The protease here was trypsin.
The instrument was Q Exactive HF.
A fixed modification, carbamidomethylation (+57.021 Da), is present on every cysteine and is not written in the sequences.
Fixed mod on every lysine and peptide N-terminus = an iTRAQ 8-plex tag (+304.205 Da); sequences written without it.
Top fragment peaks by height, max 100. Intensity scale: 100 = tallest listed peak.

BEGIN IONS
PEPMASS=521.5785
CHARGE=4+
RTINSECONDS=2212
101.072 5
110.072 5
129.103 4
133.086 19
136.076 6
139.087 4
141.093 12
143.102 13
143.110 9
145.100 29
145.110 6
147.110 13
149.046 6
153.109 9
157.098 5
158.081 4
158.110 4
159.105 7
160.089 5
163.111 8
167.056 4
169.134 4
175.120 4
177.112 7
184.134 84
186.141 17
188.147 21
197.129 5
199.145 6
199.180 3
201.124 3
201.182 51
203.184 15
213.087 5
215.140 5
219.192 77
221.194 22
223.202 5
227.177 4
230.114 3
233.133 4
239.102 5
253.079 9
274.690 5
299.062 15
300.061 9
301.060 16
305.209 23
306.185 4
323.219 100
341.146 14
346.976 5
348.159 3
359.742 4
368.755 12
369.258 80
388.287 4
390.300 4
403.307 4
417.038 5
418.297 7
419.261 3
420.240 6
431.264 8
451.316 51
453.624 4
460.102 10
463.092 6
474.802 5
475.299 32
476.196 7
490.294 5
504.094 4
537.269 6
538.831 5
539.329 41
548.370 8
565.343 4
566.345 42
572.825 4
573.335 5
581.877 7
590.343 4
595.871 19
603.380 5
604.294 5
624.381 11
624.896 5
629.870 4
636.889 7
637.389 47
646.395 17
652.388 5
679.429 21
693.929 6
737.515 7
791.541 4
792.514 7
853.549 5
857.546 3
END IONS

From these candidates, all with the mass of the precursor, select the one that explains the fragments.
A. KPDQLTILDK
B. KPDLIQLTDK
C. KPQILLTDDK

It's A: KPDQLTILDK. Counting the matched b and y ions gives 10 for A, 5 for B and 4 for C.

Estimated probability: 99%
Fragment assignments: 451.32 y1; 566.35 y2; 679.43 y3; 792.51 y4; 737.52 b1; 369.26 b1^2; 475.30 b3^2; 539.33 b4^2; 595.87 b5^2; 646.40 b6^2; 637.39 b6-H2O^2; 693.93 b7-H2O^2; 341.15 internal PDQ; 101.07 Imm-Q